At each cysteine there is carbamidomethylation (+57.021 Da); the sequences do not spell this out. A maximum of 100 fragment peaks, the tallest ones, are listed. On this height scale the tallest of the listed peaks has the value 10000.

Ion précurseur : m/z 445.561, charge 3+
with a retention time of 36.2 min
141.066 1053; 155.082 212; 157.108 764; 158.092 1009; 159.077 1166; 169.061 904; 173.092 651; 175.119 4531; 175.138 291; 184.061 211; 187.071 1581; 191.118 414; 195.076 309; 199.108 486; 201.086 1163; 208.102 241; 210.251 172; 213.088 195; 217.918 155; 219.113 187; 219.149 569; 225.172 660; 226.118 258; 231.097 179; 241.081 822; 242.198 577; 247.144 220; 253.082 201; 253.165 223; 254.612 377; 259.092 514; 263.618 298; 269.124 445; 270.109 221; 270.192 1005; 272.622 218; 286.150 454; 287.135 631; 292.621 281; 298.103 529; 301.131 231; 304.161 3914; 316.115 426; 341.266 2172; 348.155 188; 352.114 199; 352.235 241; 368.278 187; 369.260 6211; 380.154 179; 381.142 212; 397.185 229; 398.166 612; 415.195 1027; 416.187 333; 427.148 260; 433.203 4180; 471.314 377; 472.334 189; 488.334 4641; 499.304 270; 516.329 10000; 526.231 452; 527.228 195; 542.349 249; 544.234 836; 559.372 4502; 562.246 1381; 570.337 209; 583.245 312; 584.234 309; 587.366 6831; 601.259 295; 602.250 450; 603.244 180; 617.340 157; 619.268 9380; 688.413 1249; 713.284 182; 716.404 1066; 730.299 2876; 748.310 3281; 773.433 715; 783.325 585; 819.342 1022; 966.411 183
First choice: RIVFAEGEEER (confidence 0.99)
Modifications: none; Molecular formula: C57H91N17O20; Calculated mass: 1333.6626 Da; Explained intensity: 88%; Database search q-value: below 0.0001; Protein match: Fused malic enzyme oxidoreductase phosphotransacetylase (maeB1, Q1LIV8); Protein positions: 549-559; Organism: Cupriavidus metallidurans; Precursor neutral mass: 1333.661 Da
Explained peaks: y1 +R = 175.119; y2 +E = 304.161; y3 +E = 433.203; y4 +E = 562.246; y5 +G = 619.268; y6 +E = 748.310; y7 +A = 819.342; y8 +F = 966.411; b2 +RI = 270.192; b3 +V = 369.260; b4 +F = 516.329; b5 +A = 587.366; b6 +E = 716.404; b7 +G = 773.433; y1-H2O = 157.108; y1-NH3 = 158.092; y2-H2O = 286.150; y2-NH3 = 287.135; y3-H2O = 415.195; y3-H2O^2 = 208.102; y4-H2O = 544.234; y4-H2O^2 = 272.622; y5-H2O = 601.259; y5-H2O^2 = 301.131; y6-H2O = 730.299; b2-NH3 = 253.165; b3-NH3 = 352.235; b4-NH3 = 499.304; b5-NH3 = 570.337; a2 = 242.198; a3 = 341.266; a4 = 488.334; a5 = 559.372; a6 = 688.413; int. EG-CO = 159.077; int. EG-H2O = 169.061; int. AE-CO = 173.092; int. EG = 187.071; int. FA-CO = 191.118; int. AE = 201.086; int. FA = 219.113; int. VF-CO = 219.149; int. EE-CO = 231.097; int. EE-H2O = 241.081; int. VF = 247.144; int. EE = 259.092; int. EGE-H2O = 298.103; int. EGE = 316.115; int. FAE = 348.155

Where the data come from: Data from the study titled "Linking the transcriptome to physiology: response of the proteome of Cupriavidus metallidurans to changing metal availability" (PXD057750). In terms of species, the sample is from Cupriavidus metallidurans CH34. Sample conditions: medium: Tris-buffered mineral salt medium with sodium gluconate. Enzyme used for proteolysis: trypsin. Fragment spectra were generated by HCD and measured on Orbitrap Exploris 480.